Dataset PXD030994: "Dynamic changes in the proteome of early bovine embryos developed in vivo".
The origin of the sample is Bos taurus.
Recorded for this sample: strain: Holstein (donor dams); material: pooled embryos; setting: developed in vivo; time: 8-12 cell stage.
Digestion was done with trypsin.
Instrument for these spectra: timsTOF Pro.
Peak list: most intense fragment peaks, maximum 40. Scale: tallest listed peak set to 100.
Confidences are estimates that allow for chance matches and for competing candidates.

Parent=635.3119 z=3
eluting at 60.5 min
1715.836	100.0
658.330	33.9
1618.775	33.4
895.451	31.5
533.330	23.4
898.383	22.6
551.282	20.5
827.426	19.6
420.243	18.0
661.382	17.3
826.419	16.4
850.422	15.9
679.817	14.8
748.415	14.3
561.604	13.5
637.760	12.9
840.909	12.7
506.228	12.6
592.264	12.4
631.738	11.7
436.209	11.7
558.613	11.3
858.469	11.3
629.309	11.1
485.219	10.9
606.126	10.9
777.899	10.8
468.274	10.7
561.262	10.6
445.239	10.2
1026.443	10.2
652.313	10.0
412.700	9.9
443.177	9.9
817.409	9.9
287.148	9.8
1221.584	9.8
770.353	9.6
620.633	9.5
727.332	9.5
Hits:
#1 STPFLHYYM(ox)SQISSVK: 0.99
PTMs: oxidation on M9
Molecular formula: C87H130N20O26S
Monoisotopic mass: 1902.9186 Da
Precursor error: -2.5 ppm
Backbone bonds with an ion: 9 of 15
Species: Bos taurus
Residues whose order the peaks leave open: S1-T2, F4-L5, S13-K16
Labelled peaks:
y4	420.243
y5	533.330
precursor-H2O^3	629.309
int. PFLHY	658.330
y6	661.382
y11^2	679.817
y7	748.415
y8	895.451
y10	1221.584
y13	1618.775
y14	1715.836